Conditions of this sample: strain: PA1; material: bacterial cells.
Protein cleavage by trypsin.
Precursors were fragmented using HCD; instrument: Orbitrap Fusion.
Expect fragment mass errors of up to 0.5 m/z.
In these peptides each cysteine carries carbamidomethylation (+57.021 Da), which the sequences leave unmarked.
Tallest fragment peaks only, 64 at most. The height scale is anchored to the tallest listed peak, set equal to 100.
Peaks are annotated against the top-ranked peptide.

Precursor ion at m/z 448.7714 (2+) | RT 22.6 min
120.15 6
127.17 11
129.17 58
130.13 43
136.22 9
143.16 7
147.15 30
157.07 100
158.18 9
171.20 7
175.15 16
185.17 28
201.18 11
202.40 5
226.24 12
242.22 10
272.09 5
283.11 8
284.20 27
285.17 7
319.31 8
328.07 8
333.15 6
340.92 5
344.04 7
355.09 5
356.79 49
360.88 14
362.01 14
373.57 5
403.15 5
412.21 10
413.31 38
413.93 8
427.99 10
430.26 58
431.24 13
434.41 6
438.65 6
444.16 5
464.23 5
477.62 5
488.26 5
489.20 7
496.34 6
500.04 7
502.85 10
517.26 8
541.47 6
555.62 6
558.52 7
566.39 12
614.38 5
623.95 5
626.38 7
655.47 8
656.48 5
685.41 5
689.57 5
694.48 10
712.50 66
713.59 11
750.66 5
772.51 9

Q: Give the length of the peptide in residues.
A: 8 residues.

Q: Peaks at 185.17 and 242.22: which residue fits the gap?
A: The gap equals 57.05 and corresponds to glycine (G), which has a residue mass of 57.02.

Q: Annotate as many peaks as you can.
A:
* 147.15 = y1
* 333.15 = y2
* 430.26 = y3
* 558.52 = y4
* 655.47 = y5
* 712.50 = y6
* 356.79 = y6 2+
* 413.31 = y7 2+
* 185.17 = b2
* 242.22 = b3
* 129.17 = y1-H2O
* 412.21 = y3-H2O
* 694.48 = y6-H2O
* 157.07 = a2
* 431.24 = y3 isotope
* 713.59 = y6 isotope

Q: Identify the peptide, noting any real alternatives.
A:
* ALGPKPWK (99%)

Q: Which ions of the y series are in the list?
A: y1, y2, y3, y4, y5, y6 and y7.

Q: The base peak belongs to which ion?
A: m/z 157.07 is labelled a2, which refers to the first 2 residues (AL), charge 1+, minus CO.

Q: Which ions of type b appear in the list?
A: b2 and b3.